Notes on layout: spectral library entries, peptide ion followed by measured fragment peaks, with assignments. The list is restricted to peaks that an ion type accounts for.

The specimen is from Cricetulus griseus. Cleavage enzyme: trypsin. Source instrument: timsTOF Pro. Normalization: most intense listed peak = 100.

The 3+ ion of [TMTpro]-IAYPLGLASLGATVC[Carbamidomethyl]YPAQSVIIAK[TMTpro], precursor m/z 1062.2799
	(136.078, 32) "imm. Y"
	(171.114, 31) "internal-LG"
	(451.315, 18) "y1+"
	(483.257, 9) "internal-PAQSV"
	(489.335, 13) "b2+"
	(522.357, 46) "y2+"
	(635.443, 62) "y3+"
	(652.397, 73) "b3+"
	(697.414, 11) "y10++"
	(748.523, 81) "y4+"
	(847.593, 26) "y5+"
	(862.537, 37) "b5+"
	(919.557, 81) "b6+"
	(934.620, 36) "y6+"
	(1032.636, 66) "b7+"
	(1103.679, 99) "b8+"
	(1172.712, 53) "b9-H2O+"
	(1190.714, 45) "b9+"
	(1230.772, 100) "y9+"
	(1285.775, 86) "b10-H2O+"
	(1342.816, 16) "b11-H2O+"
	(1431.853, 33) "b12+"
	(1514.892, 31) "b13-H2O+"
	(1532.898, 27) "b13+"
	(1613.964, 70) "b14-H2O+"
Probability: 99%